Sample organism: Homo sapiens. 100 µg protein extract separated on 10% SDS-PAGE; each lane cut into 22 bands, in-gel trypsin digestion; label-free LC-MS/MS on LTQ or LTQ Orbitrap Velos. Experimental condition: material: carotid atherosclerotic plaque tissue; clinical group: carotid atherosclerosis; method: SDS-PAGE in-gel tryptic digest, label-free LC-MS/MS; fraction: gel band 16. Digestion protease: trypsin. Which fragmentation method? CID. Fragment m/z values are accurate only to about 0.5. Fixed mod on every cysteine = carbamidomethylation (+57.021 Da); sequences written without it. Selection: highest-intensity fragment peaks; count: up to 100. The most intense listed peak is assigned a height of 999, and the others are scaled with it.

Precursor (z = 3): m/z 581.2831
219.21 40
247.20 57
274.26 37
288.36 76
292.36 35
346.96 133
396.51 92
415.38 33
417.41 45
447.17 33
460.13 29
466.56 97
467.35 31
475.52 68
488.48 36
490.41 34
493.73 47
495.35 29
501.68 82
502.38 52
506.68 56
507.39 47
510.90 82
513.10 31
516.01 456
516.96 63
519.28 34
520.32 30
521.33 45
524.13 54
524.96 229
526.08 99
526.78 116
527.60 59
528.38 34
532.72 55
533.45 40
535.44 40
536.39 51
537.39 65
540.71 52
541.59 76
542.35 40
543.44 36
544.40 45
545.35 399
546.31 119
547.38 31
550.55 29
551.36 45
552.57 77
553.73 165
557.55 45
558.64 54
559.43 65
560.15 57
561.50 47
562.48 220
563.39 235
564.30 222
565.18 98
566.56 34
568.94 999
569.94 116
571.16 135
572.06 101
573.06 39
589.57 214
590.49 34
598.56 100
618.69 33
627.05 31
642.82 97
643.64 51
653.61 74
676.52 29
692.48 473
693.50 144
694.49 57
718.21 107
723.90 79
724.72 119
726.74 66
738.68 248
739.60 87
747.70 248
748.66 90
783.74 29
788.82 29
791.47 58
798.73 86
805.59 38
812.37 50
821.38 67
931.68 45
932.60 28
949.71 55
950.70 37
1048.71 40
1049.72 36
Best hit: M[+15.9949]SLSPCRAQ[+0.9840]RGFSAR with an M+1 precursor
Conf.: strong
Calculated monoisotopic mass: 1739.8196 Da
Share of listed intensity explained: 13%
Bonds covered: 3 of 14
Source protein: Keratin, type II cytoskeletal 78 (KRT78, Q8N1N4)
Location: 1-15
Species: Homo sapiens
Precursor neutral mass: 1740.827 Da (M+1 peak)
Matched peaks:
537.39 y_5
692.48 b_6
524.96 b_9(2+) +RAQ[+0.9840]
516.01 b_9-18(2+)